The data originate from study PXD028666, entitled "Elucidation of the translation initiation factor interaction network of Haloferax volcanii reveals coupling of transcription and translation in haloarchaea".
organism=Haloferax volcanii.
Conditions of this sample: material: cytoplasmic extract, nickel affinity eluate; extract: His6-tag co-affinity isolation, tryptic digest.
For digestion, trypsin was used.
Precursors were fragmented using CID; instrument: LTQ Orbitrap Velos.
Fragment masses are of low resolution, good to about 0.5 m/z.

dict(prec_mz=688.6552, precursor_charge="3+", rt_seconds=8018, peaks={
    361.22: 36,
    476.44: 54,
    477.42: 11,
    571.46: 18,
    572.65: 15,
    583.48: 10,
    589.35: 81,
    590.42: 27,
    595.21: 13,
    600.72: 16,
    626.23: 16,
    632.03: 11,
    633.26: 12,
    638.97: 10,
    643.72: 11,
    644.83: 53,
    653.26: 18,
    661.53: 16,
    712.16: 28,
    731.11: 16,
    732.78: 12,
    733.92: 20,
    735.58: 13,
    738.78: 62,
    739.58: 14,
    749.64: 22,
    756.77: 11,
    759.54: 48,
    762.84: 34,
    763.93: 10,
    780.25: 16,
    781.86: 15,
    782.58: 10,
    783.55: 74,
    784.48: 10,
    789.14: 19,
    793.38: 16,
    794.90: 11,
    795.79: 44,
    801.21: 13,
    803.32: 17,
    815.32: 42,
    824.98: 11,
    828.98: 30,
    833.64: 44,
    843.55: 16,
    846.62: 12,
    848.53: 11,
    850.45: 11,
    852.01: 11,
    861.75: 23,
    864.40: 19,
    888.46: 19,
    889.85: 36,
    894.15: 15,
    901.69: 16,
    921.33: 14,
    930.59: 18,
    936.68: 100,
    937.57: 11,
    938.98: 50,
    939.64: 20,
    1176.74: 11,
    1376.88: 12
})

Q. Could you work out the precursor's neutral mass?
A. Using (m/z − 1.00728) × 3, the mass is 2062.944 Da.

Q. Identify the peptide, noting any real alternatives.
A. GMPVADAEEYLEAVIDGER (confident)

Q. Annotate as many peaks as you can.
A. 361.22: y3, 476.44: y4, 477.42: y4 iso1, 589.35: y5, 590.42: y5 iso1, 653.26: b12^2, 712.16: y12^2, 738.78: b14^2, 759.54: y7, 794.90: b15^2, 843.55: b16-H2O^2, 888.46: y8, 889.85: y16^2, 936.68: b18-H2O^2

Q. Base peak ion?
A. m/z 936.68 is identified as b18-H2O^2, representing the first 18 residues (GMPVADAEEYLEAVIDGE), charge 2+ after loss of water.

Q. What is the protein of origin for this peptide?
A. Large ribosomal subunit protein uL22 (rpl22, A0A558GB36), residues 38 to 56.

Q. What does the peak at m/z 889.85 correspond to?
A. m/z 889.85 is identified as y16^2, representing the last 16 residues (VADAEEYLEAVIDGER), charge 2+.

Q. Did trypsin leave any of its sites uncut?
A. Count: 0.